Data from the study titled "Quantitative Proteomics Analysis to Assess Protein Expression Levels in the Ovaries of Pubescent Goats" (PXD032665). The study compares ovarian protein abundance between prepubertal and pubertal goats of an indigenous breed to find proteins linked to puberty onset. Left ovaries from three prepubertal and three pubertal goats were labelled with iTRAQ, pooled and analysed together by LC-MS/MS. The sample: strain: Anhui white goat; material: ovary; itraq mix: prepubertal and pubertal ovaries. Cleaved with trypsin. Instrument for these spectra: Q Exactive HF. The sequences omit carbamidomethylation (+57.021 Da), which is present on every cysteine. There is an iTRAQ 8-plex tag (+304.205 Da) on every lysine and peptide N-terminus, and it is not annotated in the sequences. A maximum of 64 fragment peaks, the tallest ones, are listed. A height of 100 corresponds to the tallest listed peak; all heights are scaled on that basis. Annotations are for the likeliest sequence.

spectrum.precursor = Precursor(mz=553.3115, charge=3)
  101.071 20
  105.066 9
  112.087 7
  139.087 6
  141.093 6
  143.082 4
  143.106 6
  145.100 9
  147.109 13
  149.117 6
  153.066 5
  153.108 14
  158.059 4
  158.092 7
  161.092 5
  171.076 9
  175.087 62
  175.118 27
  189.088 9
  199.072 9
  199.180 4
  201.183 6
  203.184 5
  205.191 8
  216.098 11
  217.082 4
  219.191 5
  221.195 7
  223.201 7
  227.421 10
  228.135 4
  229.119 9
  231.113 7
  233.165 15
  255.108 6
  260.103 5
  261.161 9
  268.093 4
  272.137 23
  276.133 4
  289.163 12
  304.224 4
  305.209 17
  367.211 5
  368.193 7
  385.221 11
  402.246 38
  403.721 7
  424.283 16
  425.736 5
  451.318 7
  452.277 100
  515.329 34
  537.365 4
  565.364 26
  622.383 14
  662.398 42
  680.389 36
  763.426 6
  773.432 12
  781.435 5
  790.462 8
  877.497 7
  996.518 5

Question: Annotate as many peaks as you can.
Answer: 101.07: imm. Q, 112.09: imm. R-NH3, 158.09: y1-NH3, 161.09: int TS-CO, 171.08: int TS-H2O, 175.12: y1, 189.09: int TS, 199.07: int DT-H2O, 216.10: int SQ, 217.08: int DT, 228.14: int LN, 229.12: int ID, 233.17: int FI-CO, 261.16: int FI, 272.14: y2-NH3, 276.13: int QF, 289.16: y2, 385.22: y3-NH3, 402.25: y3, 424.28: a1, 452.28: b1, 515.33: y4, 537.37: a2, 565.36: b2, 662.40: y5, 680.39: b3, 763.43: b4-H2O, 773.43: y6-NH3, 781.44: b4, 790.46: y6, 877.50: y7, 996.52: b6

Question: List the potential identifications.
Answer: FIDTSQFILNR [confident, 99%]

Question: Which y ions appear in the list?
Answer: y1, y2, y3, y4, y5, y6 and y7.

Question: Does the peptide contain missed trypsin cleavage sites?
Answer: Count: 0.

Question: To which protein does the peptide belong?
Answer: Mitochondrial import inner membrane translocase subunit (TIMM8A, A0A452F357), residues 70 to 80.